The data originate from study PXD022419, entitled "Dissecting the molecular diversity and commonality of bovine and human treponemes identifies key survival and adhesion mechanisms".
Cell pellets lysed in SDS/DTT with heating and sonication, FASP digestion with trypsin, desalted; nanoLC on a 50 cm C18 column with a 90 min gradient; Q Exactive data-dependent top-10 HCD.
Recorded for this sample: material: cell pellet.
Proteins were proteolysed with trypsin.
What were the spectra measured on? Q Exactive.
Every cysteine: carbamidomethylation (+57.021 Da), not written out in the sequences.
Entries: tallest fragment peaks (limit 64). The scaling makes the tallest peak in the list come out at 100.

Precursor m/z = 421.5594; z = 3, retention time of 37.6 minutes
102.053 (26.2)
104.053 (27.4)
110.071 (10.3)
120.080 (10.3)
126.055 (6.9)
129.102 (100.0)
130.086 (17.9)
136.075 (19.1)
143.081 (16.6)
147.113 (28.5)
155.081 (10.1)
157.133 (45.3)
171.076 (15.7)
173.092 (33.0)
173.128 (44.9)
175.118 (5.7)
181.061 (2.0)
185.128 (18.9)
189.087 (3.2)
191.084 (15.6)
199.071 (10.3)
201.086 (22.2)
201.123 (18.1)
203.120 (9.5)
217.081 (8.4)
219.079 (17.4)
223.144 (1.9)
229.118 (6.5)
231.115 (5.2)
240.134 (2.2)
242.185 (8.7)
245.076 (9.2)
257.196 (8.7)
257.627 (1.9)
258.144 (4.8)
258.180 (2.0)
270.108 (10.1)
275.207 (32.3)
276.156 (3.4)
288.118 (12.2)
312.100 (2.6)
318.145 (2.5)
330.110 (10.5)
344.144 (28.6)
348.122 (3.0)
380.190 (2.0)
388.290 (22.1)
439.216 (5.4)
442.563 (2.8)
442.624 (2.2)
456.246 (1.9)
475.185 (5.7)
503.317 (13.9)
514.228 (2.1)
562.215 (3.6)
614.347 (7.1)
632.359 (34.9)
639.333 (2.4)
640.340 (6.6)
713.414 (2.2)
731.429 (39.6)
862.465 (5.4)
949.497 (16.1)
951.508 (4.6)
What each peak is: 129.102 = y1-H2O; 157.133 = a2; 731.429 = y6; 632.359 = y5; 275.207 = y2; 344.144 = VED internal; 147.113 = y1; 104.053 = imm(M); 102.053 = imm(E); 388.290 = y3; 185.128 = b2; 130.086 = y1-NH3; 949.497 = y8; 503.317 = y4; 288.118 = AES internal; 330.110 = ESM-H2O internal; 270.108 = AES-H2O internal; 257.196 = y2-H2O; 614.347 = y5-H2O; 475.185 = MVED internal; 862.465 = y7; 348.122 = ESM internal; 318.145 = SMV internal; 713.414 = y6-H2O; 514.228 = b5-H2O; 258.180 = y2-NH3
ID: IAESMVEDIKK
Certainty: possible, 50%
Next best: LAESMVEDIKK (possible, 50%)
Neutral mass: 1261.656 Da